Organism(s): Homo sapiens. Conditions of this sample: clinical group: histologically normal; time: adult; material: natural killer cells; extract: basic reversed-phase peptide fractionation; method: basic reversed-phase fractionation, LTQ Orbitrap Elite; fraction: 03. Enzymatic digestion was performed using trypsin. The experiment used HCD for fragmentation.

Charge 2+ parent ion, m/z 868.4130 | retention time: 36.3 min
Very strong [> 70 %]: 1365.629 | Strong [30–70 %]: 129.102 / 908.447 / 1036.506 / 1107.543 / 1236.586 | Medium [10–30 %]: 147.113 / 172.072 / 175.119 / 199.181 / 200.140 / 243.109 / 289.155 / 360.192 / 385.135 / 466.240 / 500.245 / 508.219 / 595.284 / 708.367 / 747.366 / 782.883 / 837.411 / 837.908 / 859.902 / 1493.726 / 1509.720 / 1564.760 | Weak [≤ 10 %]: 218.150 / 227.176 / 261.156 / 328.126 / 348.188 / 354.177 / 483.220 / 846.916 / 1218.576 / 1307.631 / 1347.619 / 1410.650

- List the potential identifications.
  1. [Carbamyl]-QAKEEAQAEIEQYR (prob. 99%)

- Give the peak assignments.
  * 172.07 = b1+
* 175.12 = y1+
* 200.14 = int. AK
* 243.11 = b2+
* 354.18 = b3-NH3+
* 466.24 = y3+
* 483.22 = b4-NH3+
* 500.25 = b4+
* 595.28 = y4+
* 708.37 = y5+
* 747.37 = y12++
* 782.88 = y13++
* 837.41 = y6+
* 859.90 = precursor-NH3++
* 908.45 = y7+
* 1036.51 = y8+
* 1107.54 = y9+
* 1218.58 = y10-H2O+
* 1236.59 = y10+
* 1347.62 = y11-H2O+
* 1365.63 = y11+
* 1493.73 = y12+
* 1564.76 = y13+

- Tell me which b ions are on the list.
  b1, b2 and b4.